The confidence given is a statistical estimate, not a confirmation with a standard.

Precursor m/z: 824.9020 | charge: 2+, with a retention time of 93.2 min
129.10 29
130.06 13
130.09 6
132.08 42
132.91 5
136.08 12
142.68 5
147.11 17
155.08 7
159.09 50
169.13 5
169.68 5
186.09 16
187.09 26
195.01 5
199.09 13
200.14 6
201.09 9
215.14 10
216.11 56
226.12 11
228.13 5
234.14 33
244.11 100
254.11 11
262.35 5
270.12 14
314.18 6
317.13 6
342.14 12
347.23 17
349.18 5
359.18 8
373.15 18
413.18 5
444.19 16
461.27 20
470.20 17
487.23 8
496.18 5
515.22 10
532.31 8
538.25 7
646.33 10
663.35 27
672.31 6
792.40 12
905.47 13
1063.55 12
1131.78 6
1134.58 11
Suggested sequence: GWEAAASAIEMANLSK
P(correct): 0.99
Also possible: none in contention
Molecular formula: C71H113N19O24S
Share of listed intensity explained: 66%
Bonds covered: 13 of 15
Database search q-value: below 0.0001
Protein: 6,7-dimethyl-8-ribityllumazine synthase (ribH, A0A0B6AX28)
Neutral mass: 1647.789 Da
Stretches of unproven order: G1-W2, S7-A8
Peak identities:
244.11,b2
216.11,a2
159.09,immonium W
234.14,y2
129.10,y1-H2O
663.35,y6
461.27,y4
373.15,b3
147.11,y1
347.23,y3
444.19,b4
186.09,internal-AN
905.47,y8
1063.55,y10
792.40,y7
1134.58,y11
515.22,b5
646.33,y6-NH3
201.09,internal-EA
487.23,a5
532.31,y5
317.13,internal-MAN
130.09,y1-NH3
200.14,internal-NL-CO
228.13,internal-NL

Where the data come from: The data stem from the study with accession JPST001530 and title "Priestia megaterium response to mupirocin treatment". The sample comes from Priestia megaterium NBRC 15308 = ATCC 14581. Conditions of this sample: strain: NBRC 15308 (ATCC 14581). The proteins were cleaved with trypsin. Source instrument: Q Exactive.